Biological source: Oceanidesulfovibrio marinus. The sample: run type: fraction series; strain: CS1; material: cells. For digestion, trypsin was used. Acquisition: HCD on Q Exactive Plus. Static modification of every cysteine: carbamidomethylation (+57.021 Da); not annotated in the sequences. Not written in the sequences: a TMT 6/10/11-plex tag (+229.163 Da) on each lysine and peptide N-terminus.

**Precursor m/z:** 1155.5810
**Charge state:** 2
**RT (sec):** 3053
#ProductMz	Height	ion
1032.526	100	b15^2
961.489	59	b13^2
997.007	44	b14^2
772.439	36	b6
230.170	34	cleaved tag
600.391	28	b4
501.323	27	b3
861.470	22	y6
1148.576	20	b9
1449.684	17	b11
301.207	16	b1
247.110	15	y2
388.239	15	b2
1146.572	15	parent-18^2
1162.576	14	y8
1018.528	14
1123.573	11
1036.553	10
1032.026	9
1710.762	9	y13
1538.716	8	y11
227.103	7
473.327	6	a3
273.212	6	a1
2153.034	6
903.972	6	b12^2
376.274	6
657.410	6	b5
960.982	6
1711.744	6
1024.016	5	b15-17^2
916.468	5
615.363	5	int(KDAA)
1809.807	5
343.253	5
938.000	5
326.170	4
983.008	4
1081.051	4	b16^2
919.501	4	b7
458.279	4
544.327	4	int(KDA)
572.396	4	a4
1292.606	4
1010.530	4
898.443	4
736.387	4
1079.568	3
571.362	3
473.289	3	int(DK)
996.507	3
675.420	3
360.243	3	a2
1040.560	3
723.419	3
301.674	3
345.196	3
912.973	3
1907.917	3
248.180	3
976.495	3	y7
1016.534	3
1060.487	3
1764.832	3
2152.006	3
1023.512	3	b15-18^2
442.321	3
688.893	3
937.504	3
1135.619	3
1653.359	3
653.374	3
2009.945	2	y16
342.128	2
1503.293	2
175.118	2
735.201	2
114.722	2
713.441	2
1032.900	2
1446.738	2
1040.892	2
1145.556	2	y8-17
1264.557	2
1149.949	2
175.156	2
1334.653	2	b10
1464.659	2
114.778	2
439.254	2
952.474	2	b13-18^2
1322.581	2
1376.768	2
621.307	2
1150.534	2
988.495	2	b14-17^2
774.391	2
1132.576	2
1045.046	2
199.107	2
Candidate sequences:
1. ASLVGDFNDWDKDAAPM (high, 99%)
Precursor mass error: +3.1 ppm | Share of listed intensity explained: 70% | Bond coverage: 15 of 16 | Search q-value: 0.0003 | Protein match: Glycoside hydrolase (DQK91_09300, A0A6P1ZKJ4) | Position in protein: 31-47 | Protein's organism: Oceanidesulfovibrio marinus | Cleavage: one end was not made by the enzyme | Order not fixed by the main ion series: N8-D9